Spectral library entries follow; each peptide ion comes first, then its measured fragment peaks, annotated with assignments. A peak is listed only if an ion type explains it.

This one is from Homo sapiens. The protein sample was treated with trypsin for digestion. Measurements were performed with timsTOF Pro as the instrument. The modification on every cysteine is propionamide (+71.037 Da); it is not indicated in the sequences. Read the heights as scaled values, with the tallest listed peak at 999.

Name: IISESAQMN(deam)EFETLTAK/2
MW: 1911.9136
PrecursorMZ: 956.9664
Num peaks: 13
319.198 147 y3
530.282 193 b5
601.322 376 b6
729.376 581 b7
792.422 147 y7-17
809.437 302 y7
842.408 140 b8-18
843.888 131 y15^2+
860.430 460 b8
947.940 233 prec-18^2+
975.435 178 b9
1053.510 999 y9
1184.543 841 y10
Chance of being right: 0.85

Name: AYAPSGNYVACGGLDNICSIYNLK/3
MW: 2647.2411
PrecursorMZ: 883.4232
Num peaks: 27
235.109 199 b2
306.147 219 b3
374.237 115 y3
456.243 133 y7^2+
512.787 74 y8^2+
517.210 85 int(DNIC)
519.219 84 int(PSGNY)
537.302 339 y4
569.804 115 y9^2+
650.389 121 y5
661.299 151 b7
683.864 109 y11^2+
737.419 369 y6
740.884 101 y13^2+
824.359 160 b8
827.906 229 y14^2+
906.400 73 b9-17
911.466 999 y7
923.424 560 b9
977.438 77 b10-17
994.462 393 b10
1024.546 236 y8
1163.544 103 y21-17^2+
1168.510 206 b11
1172.063 162 y21^2+
1253.622 89 y10
1282.533 115 b13
Chance of being right: 0.99